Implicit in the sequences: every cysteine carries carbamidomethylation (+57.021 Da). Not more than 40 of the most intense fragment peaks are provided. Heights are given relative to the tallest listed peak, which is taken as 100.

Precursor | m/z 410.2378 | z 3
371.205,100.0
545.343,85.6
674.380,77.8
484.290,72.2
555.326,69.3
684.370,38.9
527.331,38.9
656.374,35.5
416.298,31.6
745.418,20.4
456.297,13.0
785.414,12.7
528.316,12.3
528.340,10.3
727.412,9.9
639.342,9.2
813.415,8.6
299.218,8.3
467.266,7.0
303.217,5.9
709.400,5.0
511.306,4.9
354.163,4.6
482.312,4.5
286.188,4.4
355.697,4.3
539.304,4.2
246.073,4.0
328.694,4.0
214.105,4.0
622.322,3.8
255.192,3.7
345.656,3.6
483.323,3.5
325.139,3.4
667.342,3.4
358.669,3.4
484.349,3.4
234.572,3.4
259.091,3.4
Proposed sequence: RVDLAEELKR
Reliability: near certain
Other contenders: n/a
Elemental formula: C52H93N17O17 | Share of listed intensity explained: 88% | Backbone bonds with an ion: 6 of 9 | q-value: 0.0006 | Residues the ladder does not order: R1-D3, K9-R10
Ion assignments: 371.205 -> b3+ | 545.343 -> y4+ | 674.380 -> y5+ | 484.290 -> b4+ | 555.326 -> b5+ | 684.370 -> b6+ | 527.331 -> y4-H2O+ | 656.374 -> y5-H2O+ | 416.298 -> y3+ | 745.418 -> y6+ | 456.297 -> a4+ | 785.414 -> a7+ | 528.316 -> y4-NH3+ | 727.412 -> y6-H2O+ | 813.415 -> b7+ | 467.266 -> b4-NH3+ | 303.217 -> y2+ | 286.188 -> y2-NH3+ | 328.694 -> y5-H2O++ | 667.342 -> b6-NH3+ | 259.091 -> internal-EE

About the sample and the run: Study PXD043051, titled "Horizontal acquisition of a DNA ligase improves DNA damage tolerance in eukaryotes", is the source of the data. Biological source: Adineta vaga. Experimental condition: material: whole animal soluble protein extract. Peptides were generated by digestion with trypsin. Note that the instrument was timsTOF Pro.